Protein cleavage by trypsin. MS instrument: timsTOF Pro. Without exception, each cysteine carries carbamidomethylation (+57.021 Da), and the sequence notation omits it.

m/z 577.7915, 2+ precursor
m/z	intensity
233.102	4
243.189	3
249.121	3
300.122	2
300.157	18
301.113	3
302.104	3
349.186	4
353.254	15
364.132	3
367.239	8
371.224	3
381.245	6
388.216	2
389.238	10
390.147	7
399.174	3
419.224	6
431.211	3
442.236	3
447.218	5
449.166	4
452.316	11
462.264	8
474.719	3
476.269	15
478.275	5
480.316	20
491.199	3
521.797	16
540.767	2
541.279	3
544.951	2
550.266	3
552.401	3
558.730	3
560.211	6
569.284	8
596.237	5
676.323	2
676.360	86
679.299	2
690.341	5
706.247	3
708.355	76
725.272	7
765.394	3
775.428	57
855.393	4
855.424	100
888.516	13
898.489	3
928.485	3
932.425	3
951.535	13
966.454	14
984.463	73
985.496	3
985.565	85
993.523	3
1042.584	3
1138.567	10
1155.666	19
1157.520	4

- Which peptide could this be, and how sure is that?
  1. GIEFMTSELK, probability 0.99

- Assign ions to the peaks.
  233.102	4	?
243.189	3	?
249.121	3	?
300.122	2	?
300.157	18	b3
301.113	3	?
302.104	3	?
349.186	4	?
353.254	15	?
364.132	3	?
367.239	8	?
371.224	3	y3-H2O
381.245	6	?
388.216	2	?
389.238	10	y3
390.147	7	?
399.174	3	?
419.224	6	a4
431.211	3	internal TSEL
442.236	3	?
447.218	5	b4
449.166	4	internal MTSE
452.316	11	?
462.264	8	?
474.719	3	?
476.269	15	y4
478.275	5	?
480.316	20	?
491.199	3	?
521.797	16	?
540.767	2	y9-NH3 2+
541.279	3	?
544.951	2	?
550.266	3	?
552.401	3	?
558.730	3	?
560.211	6	?
569.284	8	?
596.237	5	?
676.323	2	?
676.360	86	?
679.299	2	?
690.341	5	y6-H2O
706.247	3	?
708.355	76	y6
725.272	7	?
765.394	3	?
775.428	57	?
855.393	4	?
855.424	100	y7
888.516	13	?
898.489	3	?
928.485	3	?
932.425	3	?
951.535	13	?
966.454	14	y8-H2O
984.463	73	y8
985.496	3	?
985.565	85	?
993.523	3	?
1042.584	3	?
1138.567	10	?
1155.666	19	?
1157.520	4	?